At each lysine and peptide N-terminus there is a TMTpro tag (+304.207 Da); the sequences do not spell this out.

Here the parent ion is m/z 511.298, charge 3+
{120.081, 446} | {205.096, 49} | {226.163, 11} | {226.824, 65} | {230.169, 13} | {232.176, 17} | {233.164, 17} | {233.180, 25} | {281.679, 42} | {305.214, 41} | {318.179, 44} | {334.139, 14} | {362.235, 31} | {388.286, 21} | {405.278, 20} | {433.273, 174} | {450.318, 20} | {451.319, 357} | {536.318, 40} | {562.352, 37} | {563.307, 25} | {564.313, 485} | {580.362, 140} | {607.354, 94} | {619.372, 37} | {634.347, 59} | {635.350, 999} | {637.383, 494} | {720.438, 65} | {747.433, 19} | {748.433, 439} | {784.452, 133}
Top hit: GAMALFGEK [99%]
Molecular formula: C57[13C]14H116N12[15N]4O18S | Calculated monoisotopic mass: 1530.8725 Da | Explained intensity: 94% | Backbone bonds with an ion: 8 of 8 | Source protein: Alanine--tRNA ligase (alaS, P61698) | Protein positions: 657-665 | Organism: Bdellovibrio bacteriovorus | Residues the ladder does not order: none
Fragment annotation:
- imm F, 120.08
- internal FG, 205.10
- y1++, 226.16
- y2-H2O++, 281.68
- whole tag, 305.21
- internal LFG, 318.18
- internal FGE, 334.14
- b1, 362.24
- a2, 405.28
- b2, 433.27
- y1, 451.32
- a3, 536.32
- y2-H2O, 562.35
- b3, 564.31
- y2, 580.36
- a4, 607.35
- y3-H2O, 619.37
- b4, 635.35
- y3, 637.38
- a5, 720.44
- b5, 748.43
- y4, 784.45

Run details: The sample was sourced from Bdellovibrio bacteriovorus HD100. Experimental condition: strain: HD100 and K-12 MG1655; material: cell pellet; genotype: wild type; medium: Ca/HEPES buffer. Proteins were proteolysed with trypsin. Instrument of acquisition: Orbitrap Fusion Lumos.